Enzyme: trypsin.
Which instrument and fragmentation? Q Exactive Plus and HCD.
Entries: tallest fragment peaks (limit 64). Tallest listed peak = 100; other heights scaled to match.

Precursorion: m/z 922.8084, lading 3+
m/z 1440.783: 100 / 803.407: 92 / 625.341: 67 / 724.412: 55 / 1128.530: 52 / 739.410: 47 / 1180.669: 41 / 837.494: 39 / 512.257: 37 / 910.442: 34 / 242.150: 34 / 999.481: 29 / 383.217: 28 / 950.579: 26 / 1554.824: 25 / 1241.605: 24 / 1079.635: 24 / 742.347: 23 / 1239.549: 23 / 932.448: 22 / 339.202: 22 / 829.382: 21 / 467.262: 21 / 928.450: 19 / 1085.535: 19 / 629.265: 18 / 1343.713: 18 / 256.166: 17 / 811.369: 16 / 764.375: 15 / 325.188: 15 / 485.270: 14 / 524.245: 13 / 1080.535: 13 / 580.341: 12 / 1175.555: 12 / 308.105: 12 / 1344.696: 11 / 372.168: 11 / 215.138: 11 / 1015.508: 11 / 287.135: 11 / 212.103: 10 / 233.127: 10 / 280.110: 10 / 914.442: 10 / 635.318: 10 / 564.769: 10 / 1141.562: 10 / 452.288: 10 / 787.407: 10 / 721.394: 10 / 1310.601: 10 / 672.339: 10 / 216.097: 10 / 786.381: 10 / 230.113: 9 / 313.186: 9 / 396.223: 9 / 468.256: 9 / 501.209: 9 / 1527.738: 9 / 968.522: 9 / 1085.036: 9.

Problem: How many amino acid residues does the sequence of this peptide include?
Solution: Number of residues: 25.

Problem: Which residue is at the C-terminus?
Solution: Arginine (R).

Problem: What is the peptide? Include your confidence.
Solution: AALQTIGEDQGQNPYTELLVLEAHR
Confidence: confident
Other possibilities: -

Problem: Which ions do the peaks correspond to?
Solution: 383.217 y3, 512.257 y4, 625.341 y5, 724.412 y6, 837.494 y7, 950.579 y8, 1079.635 y9, 1180.669 y10, 1343.713 y11, 1440.783 y12, 1554.824 y13, 1085.036 y19++, 1141.562 y20++, 256.166 b3, 485.270 b5, 467.262 b5-H2O, 580.341 b6-H2O, 313.186 int ALQ, 1085.535 y19++ 13C
Probable co-eluting peptide: AYHEQLSVAEITNAC(+57.02)FEPANQM(+15.99)VK [z=3] - 372.168 b3, 501.209 b4, 629.265 b5, 635.318 y5, 803.407 y7, 829.382 b7, 928.450 b8, 932.448 y8, 1128.530 b10, 1239.549 y10, 1527.738 b14